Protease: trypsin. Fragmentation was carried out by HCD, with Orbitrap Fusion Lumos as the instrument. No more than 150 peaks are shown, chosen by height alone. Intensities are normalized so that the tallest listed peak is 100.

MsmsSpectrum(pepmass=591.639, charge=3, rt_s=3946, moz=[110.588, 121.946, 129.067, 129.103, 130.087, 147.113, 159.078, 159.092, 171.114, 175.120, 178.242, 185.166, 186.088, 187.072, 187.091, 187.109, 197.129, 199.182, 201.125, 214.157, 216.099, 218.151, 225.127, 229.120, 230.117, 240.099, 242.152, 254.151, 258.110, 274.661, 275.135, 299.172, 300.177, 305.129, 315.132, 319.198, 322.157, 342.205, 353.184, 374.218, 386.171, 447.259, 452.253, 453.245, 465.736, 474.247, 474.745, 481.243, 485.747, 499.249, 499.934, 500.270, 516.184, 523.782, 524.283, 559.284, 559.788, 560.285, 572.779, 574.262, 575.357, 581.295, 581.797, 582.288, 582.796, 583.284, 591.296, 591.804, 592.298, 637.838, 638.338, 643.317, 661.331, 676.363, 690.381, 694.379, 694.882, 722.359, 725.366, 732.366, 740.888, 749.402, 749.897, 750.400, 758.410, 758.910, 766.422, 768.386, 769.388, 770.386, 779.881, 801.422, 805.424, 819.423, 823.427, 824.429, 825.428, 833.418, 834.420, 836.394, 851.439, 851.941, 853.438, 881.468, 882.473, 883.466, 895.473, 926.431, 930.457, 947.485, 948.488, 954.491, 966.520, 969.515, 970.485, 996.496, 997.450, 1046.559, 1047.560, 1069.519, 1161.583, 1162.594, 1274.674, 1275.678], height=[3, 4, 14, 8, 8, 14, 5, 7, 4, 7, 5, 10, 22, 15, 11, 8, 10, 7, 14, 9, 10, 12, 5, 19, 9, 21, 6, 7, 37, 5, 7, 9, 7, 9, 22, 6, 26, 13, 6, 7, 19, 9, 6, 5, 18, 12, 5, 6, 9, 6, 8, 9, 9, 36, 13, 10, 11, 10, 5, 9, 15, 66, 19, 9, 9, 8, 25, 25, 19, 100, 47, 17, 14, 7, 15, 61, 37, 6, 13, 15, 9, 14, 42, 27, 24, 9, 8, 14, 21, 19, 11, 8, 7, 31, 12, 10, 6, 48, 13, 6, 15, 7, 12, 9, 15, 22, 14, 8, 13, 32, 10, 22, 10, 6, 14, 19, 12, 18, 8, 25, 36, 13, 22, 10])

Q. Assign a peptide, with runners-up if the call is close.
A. AGEQILDVQEDKQTAK, near certain, 99%

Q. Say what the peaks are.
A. 637.838 y11++, 581.295 y10++, 694.379 y12++, 638.338 y11++ iso1, 749.897 y13-NH3++, 258.110 b3, 694.882 y12++ iso1, 1161.583 y10, 523.782 y9++, 947.485 y8, 819.423 y7, 750.400 y13-NH3++ iso1, 758.410 y13++, 954.491 b9, 315.132 GEQ internal, 1274.674 y11, 240.099 b3-H2O, 769.388 b14-H2O++, 229.120 LD internal, 386.171 b4, 581.797 y10++ iso1, 1046.559 y9, 465.736 y8-NH3++, 690.381 y6, 187.072 GE internal, 851.439 y15++, 575.357 y5, 749.402 y13-H2O++, 201.125 y2-NH3, 129.067 b2, 147.113 y1, 342.205 ILD internal, 524.283 y9++ iso1, 1162.594 y10 iso1, 930.457 y8-NH3, 474.247 y8++, 218.151 y2, 1275.678 y11 iso1, 948.488 y8 iso1, 214.157 QI-CO internal, 758.910 y13++ iso1, 447.259 y4, 230.117 a3, 129.103 y1-H2O, 1047.560 y9 iso1, 130.087 y1-NH3, 801.422 y7-H2O, 851.941 y15++ iso1, 499.249 b5, 242.152 QI internal, 319.198 y3, 481.243 b5-H2O, 474.745 y8++ iso1, 572.779 y10-NH3++, 159.078 GE-CO internal

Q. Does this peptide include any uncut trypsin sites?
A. After K12; 1 in total.

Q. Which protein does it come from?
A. Eukaryotic translation initiation factor 3 subunit G (eif-3.G, Q19706), residues 105 to 120.

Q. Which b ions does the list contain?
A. b2, b3, b4, b5 and b9.